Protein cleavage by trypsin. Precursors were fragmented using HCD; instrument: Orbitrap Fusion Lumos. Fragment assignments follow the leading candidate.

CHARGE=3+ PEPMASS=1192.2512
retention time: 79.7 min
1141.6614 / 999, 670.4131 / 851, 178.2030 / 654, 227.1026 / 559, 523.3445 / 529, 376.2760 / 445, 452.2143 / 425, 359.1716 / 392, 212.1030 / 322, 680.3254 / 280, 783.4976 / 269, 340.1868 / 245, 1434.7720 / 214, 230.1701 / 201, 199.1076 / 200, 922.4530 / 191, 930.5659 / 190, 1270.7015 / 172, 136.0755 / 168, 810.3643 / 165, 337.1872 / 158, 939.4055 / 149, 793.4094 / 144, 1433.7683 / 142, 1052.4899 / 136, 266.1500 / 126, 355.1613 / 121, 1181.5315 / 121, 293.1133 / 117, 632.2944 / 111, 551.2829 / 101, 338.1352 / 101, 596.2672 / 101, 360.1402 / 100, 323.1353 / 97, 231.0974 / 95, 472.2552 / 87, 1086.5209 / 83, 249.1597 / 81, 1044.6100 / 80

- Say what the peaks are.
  [(376.2760, "y1+"), (523.3445, "y2+"), (670.4131, "y3+"), (783.4976, "y4+"), (930.5659, "y5+"), (1044.6100, "y6+"), (1141.6614, "y7+"), (1270.7015, "y8+"), (1433.7683, "y9+"), (596.2672, "b7+"), (810.3643, "b9+"), (939.4055, "b10+"), (1052.4899, "b11+"), (1181.5315, "b12+"), (199.1076, "internal EP-CO"), (212.1030, "internal PN"), (227.1026, "internal EP"), (231.0974, "internal TE"), (266.1500, "internal PPA"), (293.1133, "internal EY"), (337.1872, "internal PPAA"), (340.1868, "internal PEI"), (355.1613, "internal PAAD"), (359.1716, "internal PNF"), (360.1402, "internal TEE"), (452.2143, "internal PPAAD"), (472.2552, "internal PNFI"), (551.2829, "internal PPAADV"), (632.2944, "internal PEIYE"), (136.0755, "Imm-Y"), (230.1701, "whole tag"), (1434.7720, "y9+ iso1")]

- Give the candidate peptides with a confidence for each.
  GSDPPAADVEIEYVTEEPEIYEPNFIFFK(+229.16)
How sure: 99%

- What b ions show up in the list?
  b7, b9, b10, b11 and b12.

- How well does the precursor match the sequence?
  m/z (calc) = 1192.2500; error = +1.0 ppm.

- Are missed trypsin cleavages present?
  No site was missed.

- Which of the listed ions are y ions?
  y1, y2, y3, y4, y5, y6, y7, y8 and y9.